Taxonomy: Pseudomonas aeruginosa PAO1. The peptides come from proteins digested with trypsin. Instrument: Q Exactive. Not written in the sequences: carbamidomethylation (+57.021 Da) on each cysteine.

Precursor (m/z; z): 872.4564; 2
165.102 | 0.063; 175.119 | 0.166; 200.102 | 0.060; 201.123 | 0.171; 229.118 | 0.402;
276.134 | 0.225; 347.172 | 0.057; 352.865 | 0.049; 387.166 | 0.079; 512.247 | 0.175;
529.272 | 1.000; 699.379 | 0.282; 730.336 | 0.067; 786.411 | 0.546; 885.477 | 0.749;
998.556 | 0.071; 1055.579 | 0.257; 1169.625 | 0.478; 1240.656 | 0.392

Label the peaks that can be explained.
- 175.12: y1
- 529.27: y5
- 699.38: y7
- 786.41: y8
- 885.48: y9
- 998.56: y10
- 1055.58: y11
- 1169.63: y12
- 1240.66: y13
- 229.12: b2
- 512.25: y5-NH3
- 201.12: a2
- 200.10: int QA
- 276.13: int FQ
- 347.17: int FQA

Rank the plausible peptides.
VEFQANGLVSGLPGAER, probability 0.99

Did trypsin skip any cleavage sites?
No.

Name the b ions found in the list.
b2.

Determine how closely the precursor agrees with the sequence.
Error +1.8 ppm vs. calculated m/z 872.4549.

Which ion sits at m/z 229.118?
m/z 229.118 is b2: the first 2 residues (VE), charge 1+.